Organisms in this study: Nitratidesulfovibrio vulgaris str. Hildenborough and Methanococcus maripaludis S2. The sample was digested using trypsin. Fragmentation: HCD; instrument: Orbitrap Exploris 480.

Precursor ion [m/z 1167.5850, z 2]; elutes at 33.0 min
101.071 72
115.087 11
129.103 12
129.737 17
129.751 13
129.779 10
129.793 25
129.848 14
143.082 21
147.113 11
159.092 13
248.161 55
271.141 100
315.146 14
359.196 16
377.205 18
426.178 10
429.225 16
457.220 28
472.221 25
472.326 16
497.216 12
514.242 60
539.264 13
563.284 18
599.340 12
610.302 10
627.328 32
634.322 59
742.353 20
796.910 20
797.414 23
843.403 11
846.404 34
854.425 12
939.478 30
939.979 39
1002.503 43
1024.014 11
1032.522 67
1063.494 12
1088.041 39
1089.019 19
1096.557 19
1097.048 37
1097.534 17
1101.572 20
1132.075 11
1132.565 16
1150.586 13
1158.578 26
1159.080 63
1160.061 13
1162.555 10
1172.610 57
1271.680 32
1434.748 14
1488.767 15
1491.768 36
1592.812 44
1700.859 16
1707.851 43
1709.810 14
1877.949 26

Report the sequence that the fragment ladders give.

Neutral precursor mass: 2333.155 Da, from m/z 1167.5850 at charge 2+.

For the y series, read from the C-terminus and start from water plus a proton (19.018):
y1 147.113: +128.095 = K
y2 248.161: +101.048 = T
y3 377.205: +129.044 = E
y4 563.284: +186.079 = W
y5 634.322: +71.038 = A
y7 846.404: +212.082 = a gap that fits D + P (order open)
y8 1002.503: +156.099 = R
y9 1101.572: +99.069 = V
y10 1172.610: +71.038 = A
y11 1271.680: +99.070 = V
y12 1434.748: +163.068 = Y
y13 1491.768: +57.020 = G
y14 1592.812: +101.044 = T
y15 1707.851: +115.039 = D
y17 1877.949: +170.098 = a gap that fits A + V, or G + L/I (order open)
Step from the final y ion to the whole peptide (MH+): 456.21 = an unread stretch

b series read N-terminus first; origin at a proton (1.007):
b2 143.082: +142.075 = a mass that would fit A + A
b3 271.141: +128.059 = Q
b4 457.220: +186.079 = W
b5 514.242: +57.022 = G
b6 627.328: +113.086 = L/I
b7 742.353: +115.025 = D
b8 843.403: +101.050 = T
b10 1063.494: +220.091 = a gap that fits G + Y (order open)
b11 1162.555: +99.061 = V
b? 1488.767: +326.212 = an unread stretch
b? 1700.859: +212.092 = a gap that fits D + P (order open)

Result: (142.075 Da)QWGLDTGYVAVR(212.092 Da)AWETK, incomplete where a mass is shown. Read L as L or I.

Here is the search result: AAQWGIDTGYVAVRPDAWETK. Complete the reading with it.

The gap of 142.075 is AA, calculated 142.074.
The gap of 212.092 is PD, calculated 212.080.
Peptide mass: 2333.144 Da (calculated).

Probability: 99%
Assignments:
* 101.071 = Q immonium
* 115.087 = a2
* 129.103 = y1-18
* 143.082 = b2
* 147.113 = y1
* 159.092 = W immonium
* 248.161 = y2
* 271.141 = b3
* 315.146 = internal QW
* 359.196 = y3-18
* 377.205 = y3
* 429.225 = a4
* 457.220 = b4
* 472.221 = internal WGID
* 497.216 = b5-17
* 514.242 = b5
* 563.284 = y4
* 610.302 = b6-17
* 627.328 = b6
* 634.322 = y5
* 742.353 = b7
* 796.910 = y14^2
* 797.414 = y14^2 isotope
* 843.403 = b8
* 846.404 = y7
* 854.425 = y15^2
* 939.478 = y17^2
* 939.979 = y17^2 isotope
* 1002.503 = y8
* 1032.522 = y18^2
* 1063.494 = b10
* 1088.041 = y19-17^2
* 1096.557 = y19^2
* 1101.572 = y9
* 1132.075 = y20^2
* 1158.578 = precursor-18^2
* 1159.080 = precursor-17^2
* 1162.555 = b11
* 1172.610 = y10
* 1271.680 = y11
* 1434.748 = y12
* 1488.767 = b14
* 1491.768 = y13
* 1592.812 = y14
* 1700.859 = b16
* 1707.851 = y15
* 1877.949 = y17